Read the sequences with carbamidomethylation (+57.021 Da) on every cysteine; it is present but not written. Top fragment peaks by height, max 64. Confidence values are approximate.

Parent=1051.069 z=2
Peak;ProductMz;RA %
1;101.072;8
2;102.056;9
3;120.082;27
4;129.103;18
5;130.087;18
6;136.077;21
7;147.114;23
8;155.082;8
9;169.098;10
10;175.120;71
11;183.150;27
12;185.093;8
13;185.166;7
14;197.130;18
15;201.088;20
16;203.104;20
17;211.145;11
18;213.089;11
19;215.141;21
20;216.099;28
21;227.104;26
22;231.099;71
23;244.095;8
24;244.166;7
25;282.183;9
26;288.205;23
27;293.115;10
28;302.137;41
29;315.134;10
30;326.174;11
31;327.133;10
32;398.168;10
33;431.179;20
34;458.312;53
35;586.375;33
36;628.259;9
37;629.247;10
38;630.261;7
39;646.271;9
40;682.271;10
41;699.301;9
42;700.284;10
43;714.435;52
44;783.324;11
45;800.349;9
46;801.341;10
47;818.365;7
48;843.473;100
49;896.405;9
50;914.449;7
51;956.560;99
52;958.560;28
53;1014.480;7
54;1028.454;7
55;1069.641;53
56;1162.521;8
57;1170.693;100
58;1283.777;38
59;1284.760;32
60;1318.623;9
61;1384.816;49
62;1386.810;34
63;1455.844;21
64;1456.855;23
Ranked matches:
1) TEAENTATLTLLEQQGLIR | very strong
Mods: none | Elemental formula: C89H153N25O33 | Calculated mass: 2100.1063 Da | Share of listed intensity explained: 72% | Cleavages seen: 15 of 18 | Measured neutral mass: 2100.123 Da | Order not shown by the fragments: T1-E2, N5-T6, G16-L17
Ions assigned:
- 101.072: imm(Q)
- 102.056: imm(E)
- 175.120: y1
- 197.130: internal TL-H2O
- 201.088: internal EA
- 203.104: a2
- 213.089: b2-H2O
- 215.141: internal TL
- 216.099: internal NT
- 231.099: b2
- 244.095: internal EN
- 288.205: y2
- 302.137: b3
- 315.134: internal AEN
- 431.179: b4
- 458.312: y4
- 586.375: y5
- 628.259: b6-H2O
- 629.247: b6-NH3
- 646.271: b6
- 699.301: b7-H2O
- 700.284: b7-NH3
- 714.435: y6
- 800.349: b8-H2O
- 801.341: b8-NH3
- 818.365: b8
- 843.473: y7
- 956.560: y8
- 1014.480: b10-H2O
- 1069.641: y9
- 1170.693: y10
- 1283.777: y11
- 1384.816: y12
- 1455.844: y13
- 1456.855: y13 13C

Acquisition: Sample species: Homo sapiens. Frag. method: HCD.